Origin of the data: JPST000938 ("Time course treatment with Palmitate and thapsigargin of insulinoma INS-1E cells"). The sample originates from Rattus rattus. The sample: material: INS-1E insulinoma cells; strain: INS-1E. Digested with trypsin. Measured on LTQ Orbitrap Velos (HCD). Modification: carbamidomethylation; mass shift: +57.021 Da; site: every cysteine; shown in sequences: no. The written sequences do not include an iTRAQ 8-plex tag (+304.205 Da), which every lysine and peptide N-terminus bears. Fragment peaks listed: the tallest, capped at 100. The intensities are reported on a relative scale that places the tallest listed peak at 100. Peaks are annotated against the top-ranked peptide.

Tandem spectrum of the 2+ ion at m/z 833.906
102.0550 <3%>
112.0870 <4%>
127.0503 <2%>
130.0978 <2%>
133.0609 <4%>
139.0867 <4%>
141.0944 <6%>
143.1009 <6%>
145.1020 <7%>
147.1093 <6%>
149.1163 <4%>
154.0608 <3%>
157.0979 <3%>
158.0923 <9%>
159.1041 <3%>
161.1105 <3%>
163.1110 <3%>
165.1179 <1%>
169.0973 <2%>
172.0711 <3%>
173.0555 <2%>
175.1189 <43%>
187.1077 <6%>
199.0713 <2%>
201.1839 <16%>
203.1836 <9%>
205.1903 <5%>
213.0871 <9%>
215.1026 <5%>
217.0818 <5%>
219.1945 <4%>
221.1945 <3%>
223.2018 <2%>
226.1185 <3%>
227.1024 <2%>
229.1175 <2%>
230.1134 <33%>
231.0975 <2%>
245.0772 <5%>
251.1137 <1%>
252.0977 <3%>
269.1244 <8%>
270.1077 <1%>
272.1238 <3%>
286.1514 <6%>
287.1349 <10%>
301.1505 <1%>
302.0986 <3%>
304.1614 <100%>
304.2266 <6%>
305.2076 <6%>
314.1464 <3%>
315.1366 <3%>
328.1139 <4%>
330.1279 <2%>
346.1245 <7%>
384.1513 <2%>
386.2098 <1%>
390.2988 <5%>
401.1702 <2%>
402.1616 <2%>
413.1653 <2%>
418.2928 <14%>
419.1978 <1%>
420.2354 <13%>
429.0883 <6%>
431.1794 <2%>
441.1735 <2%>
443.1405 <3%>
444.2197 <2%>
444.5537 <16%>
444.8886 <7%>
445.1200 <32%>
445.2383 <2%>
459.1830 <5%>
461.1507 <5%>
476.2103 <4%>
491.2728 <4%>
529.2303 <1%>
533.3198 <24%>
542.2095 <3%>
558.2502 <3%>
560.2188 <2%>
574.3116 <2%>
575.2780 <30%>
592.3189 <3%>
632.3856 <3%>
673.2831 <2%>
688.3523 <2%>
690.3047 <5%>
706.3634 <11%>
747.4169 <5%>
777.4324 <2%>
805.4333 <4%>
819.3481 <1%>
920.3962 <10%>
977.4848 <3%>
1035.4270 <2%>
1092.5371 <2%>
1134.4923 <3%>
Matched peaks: y1 = 175.1189, y2 = 304.1614, y4 = 476.2103, y5 = 575.2780, y6 = 690.3047, y7 = 819.3481, y8 = 920.3962, y9 = 1035.4270, y10 = 1134.4923, b1 = 418.2928, b2 = 533.3198, b3 = 632.3856, b4 = 747.4169, b7 = 1092.5371, y1-17 = 158.0923, y2-18 = 286.1514, y2-17 = 287.1349, y3-17 = 402.1616, y4-17 = 459.1830, y5-17 = 558.2502, y6-17 = 673.2831, a1 = 390.2988, internal-VG = 157.0979, internal-GD = 173.0555, internal-DV-28 = 187.1077, internal-DT-18 = 199.0713, internal-TE-18 = 213.0871, internal-DV = 215.1026, internal-DT = 217.0818, internal-TE = 231.0975, internal-ED = 245.0772, internal-DVG = 272.1238, internal-GDE = 302.0986, internal-DTE-18 = 328.1139, internal-DVD = 330.1279, internal-DTE = 346.1245, internal-EDVG = 401.1702, internal-DVDT = 431.1794, internal-DTED = 461.1507, imm. E = 102.0550, imm. R-17 = 112.0870, intact tag = 305.2076
Proposed peptide: IDVDTEDVGDER, confident, 99%
Formula: C61[13C]7H111N18[15N]O29 | Calculated mass: 1665.8000 Da | Bonds covered: 10 of 11 | Precursor neutral mass: 1665.797 Da | Order not fixed by the main ion series: G9-D10